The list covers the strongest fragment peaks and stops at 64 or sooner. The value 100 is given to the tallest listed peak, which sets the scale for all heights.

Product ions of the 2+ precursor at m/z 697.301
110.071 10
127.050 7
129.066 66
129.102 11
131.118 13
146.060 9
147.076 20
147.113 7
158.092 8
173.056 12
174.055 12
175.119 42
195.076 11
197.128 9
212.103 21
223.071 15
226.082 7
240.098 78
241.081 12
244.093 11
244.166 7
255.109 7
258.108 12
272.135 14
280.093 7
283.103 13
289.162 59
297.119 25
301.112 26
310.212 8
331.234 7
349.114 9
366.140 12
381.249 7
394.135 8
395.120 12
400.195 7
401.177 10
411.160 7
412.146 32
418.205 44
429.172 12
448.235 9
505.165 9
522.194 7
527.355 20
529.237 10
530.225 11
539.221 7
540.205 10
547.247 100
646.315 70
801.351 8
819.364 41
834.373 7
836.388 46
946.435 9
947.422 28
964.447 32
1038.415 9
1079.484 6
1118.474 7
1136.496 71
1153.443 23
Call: EQGDQW(kyn)VEENR (90%)
Explained intensity: 66%; Bond coverage: 9 of 10; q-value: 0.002; From protein: Protein SEC13 homolog (LOC118275342, A0A2H1V4N6); Location: 194-204; Neutral mass: 1392.587 Da; Stretches of unproven order: E1-Q2
Interpreted peaks:
mz,ion
158.092,y1-NH3
173.056,int GD
175.119,y1
240.098,b2-H2O
241.081,b2-NH3
244.093,int DQ
258.108,b2
272.135,y2-NH3
289.162,y2
297.119,b3-H2O
301.112,int QGD
400.195,y3-H2O
401.177,y3-NH3
412.146,b4-H2O
418.205,y3
429.172,int QGDQ
529.237,y4-H2O
530.225,y4-NH3
540.205,b5-H2O
547.247,y4
646.315,y5
819.364,y6-NH3
836.388,y6
946.435,y7-H2O
947.422,y7-NH3
964.447,y7
1079.484,y8
1136.496,y9

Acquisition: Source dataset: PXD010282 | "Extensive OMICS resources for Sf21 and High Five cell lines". Organisms in this study: Spodoptera frugiperda and Trichoplusia ni. Sample conditions: strain: Sf21; material: cells; extract: tryptic peptides, high pH reversed-phase prefractionated; method: MaxQuant Andromeda peak list, HCD FTMS. The protease here was trypsin. The peak lists were processed by MaxQuant, which moves fragments of known charge to their 1+ m/z.